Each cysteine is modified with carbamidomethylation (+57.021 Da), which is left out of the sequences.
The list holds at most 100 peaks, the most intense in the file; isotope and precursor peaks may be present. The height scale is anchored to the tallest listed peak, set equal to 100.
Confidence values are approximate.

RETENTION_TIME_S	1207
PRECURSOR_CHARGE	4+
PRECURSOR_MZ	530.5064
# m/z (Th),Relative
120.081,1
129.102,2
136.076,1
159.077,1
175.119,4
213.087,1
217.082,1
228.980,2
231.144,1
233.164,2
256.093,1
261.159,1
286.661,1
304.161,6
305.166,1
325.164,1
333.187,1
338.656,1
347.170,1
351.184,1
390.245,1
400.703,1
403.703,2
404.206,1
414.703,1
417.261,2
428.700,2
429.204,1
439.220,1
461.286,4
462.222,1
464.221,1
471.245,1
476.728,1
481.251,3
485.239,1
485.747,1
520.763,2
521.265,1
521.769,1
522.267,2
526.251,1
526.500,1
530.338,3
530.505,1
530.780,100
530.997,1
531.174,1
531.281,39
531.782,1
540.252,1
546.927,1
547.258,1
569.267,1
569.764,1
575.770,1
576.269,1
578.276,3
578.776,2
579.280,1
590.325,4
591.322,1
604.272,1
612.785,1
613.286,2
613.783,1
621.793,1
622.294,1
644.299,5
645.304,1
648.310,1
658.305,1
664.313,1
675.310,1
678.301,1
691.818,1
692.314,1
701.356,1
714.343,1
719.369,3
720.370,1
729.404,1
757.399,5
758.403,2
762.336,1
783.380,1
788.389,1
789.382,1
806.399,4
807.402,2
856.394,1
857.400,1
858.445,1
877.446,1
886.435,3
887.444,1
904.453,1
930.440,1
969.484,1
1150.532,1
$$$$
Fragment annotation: 390.245 [y3], 461.286 [y4], 231.144 [y4²⁺], 590.325 [y5], 719.369 [y6], 806.399 [y7], 403.703 [y7²⁺], 877.446 [y8], 439.220 [y8²⁺], 540.252 [y10²⁺], 1150.532 [y11], 575.770 [y11²⁺], 546.927 [y15³⁺], 664.313 [y19³⁺], 481.251 [b5], 347.170 [b7²⁺], 856.394 [b8], 428.700 [b8²⁺], 969.484 [b9], 485.239 [b9²⁺], 520.763 [b10²⁺], 578.276 [b11²⁺], 621.793 [b12²⁺], 658.305 [b19³⁺], 129.102 [y1-H2O], 286.661 [y5-H2O²⁺], 701.356 [y6-H2O], 351.184 [y6-H2O²⁺], 788.389 [y7-H2O], 789.382 [y7-NH3], 464.221 [b5-NH3], 338.656 [b7-NH3²⁺], 476.728 [b9-NH3²⁺], 569.267 [b11-H2O²⁺], 569.764 [b11-NH3²⁺], 612.785 [b12-H2O²⁺], 613.286 [b12-NH3²⁺], 648.310 [b13-H2O²⁺], 691.818 [b14-H2O²⁺], 526.251 [precursor-NH3⁴⁺], 530.505 [precursor⁴⁺], 159.077 [internal GT], 213.087 [internal PD], 217.082 [internal SE], 136.076 [Y immonium], 404.206 [y7²⁺ isotope], 429.204 [b8²⁺ isotope], 521.265 [b10²⁺ isotope], 521.769 [b10²⁺ 2nd isotope], 526.500 [precursor-NH3⁴⁺ isotope], 547.258 [y15³⁺ isotope], 576.269 [y11²⁺ isotope], 578.776 [b11²⁺ isotope], 579.280 [b11²⁺ 2nd isotope], 613.783 [b12-NH3²⁺ isotope], 622.294 [b12²⁺ isotope], 692.314 [b14-H2O²⁺ isotope], 720.370 [y6 isotope], 807.402 [y7 isotope], 857.400 [b8 isotope]
Best match: KGTGHPDYIADSASEEASRK - 99%
Molecular formula: C88H139N27O34
Calculated mass: 2117.9978 Da
Explained intensity: 28%
Cleavages seen: 14 of 19
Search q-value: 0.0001
Observed mass: 2117.996 Da
Residues whose order the peaks leave open: G2-H5, P6-D7, S18-R19

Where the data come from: Recorded for this sample: organism: Metallosphaera javensis; material: whole cells; treatment: none (host monoculture). The proteins were cleaved with trypsin. Setup: Orbitrap Exploris 480, HCD.